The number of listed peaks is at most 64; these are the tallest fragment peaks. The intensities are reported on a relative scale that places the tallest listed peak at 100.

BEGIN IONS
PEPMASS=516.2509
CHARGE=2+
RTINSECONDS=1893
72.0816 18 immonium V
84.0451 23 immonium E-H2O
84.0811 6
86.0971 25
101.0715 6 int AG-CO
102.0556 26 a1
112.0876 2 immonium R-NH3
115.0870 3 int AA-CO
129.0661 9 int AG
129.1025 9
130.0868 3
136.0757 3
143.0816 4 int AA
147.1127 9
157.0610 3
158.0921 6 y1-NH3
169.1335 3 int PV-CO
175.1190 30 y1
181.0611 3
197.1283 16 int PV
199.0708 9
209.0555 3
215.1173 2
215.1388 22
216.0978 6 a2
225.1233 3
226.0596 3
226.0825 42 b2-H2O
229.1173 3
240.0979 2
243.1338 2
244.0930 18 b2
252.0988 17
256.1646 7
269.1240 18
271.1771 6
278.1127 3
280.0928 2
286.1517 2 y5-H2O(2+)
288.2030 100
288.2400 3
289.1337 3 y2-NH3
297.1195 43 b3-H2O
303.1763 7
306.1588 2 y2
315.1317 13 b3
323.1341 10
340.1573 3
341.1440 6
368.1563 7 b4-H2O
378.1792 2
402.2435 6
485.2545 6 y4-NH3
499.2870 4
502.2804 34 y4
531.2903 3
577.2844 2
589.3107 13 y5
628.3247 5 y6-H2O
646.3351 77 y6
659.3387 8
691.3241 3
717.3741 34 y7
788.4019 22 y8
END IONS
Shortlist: {"ENAAGSPVMR": "99%"}
PTMs: none
Backbone bonds with an ion: 7 of 9
Protein: Endothelial cell-specific molecule 1 (ESM1, Q9NQ30)
Position in protein: 169-178
Species: Homo sapiens
Measured neutral mass: 1030.487 Da

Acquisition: The sample comes from Homo sapiens. The digestion used trypsin. Fragmentation used: HCD.